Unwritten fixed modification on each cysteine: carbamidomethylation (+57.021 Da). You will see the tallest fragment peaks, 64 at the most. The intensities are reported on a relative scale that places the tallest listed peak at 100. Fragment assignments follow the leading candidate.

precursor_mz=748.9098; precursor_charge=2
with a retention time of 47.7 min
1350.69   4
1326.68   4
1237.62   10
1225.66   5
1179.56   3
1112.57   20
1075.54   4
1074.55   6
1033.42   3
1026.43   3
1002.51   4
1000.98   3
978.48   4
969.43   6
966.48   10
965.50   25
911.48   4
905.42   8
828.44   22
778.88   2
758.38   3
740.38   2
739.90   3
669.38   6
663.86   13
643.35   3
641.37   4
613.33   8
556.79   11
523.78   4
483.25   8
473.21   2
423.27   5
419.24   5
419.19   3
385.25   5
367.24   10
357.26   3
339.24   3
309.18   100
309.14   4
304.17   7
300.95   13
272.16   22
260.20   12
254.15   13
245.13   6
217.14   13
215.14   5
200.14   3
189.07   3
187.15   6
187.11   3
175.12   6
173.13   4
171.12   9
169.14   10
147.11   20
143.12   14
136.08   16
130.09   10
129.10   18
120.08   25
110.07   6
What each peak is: y1 at 147.11, y2 at 260.20, y3 at 423.27, y5 at 643.35, y7 at 828.44, y8 at 965.50, y8^2+ at 483.25, y9 at 1112.57, y9^2+ at 556.79, y10 at 1225.66, y10^2+ at 613.33, y11^2+ at 663.86, b2 at 171.12, b3 at 272.16, b4 at 385.25, b6 at 669.38, b9 at 911.48, b10 at 1074.55, b11 at 1237.62, b12 at 1350.69, y1-H2O at 129.10, y1-NH3 at 130.09, b3-H2O at 254.15, b4-H2O at 367.24, a2 at 143.12, a4 at 357.26, internal IT-CO at 187.15, internal IT at 215.14, imm H at 110.07, imm F at 120.08, imm Y at 136.08
Sequences that fit:
- GITIFHGQGYYLK, 0.99
Modifications: none
Chemical formula: C72H105N17O18
Calculated mass: 1495.7823 Da
Precursor error: +15.2 ppm
Share of listed intensity explained: 57%
Cleavages seen: 10 of 12
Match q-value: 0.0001
Protein: YitT family protein (RAK27_06710, A0AAW9K1I8)
Organism: Carnobacterium maltaromaticum
Precursor neutral mass: 1495.805 Da
Residues the ladder does not order: G1-I2, G7-Q8

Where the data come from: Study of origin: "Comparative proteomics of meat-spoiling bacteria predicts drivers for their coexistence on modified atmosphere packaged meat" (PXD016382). The sample: material: bacterial cells; medium: meat simulation medium; time: exponential growth phase. The digestion used trypsin. The instrument in this experiment was Q Exactive HF-X; ions were fragmented by HCD.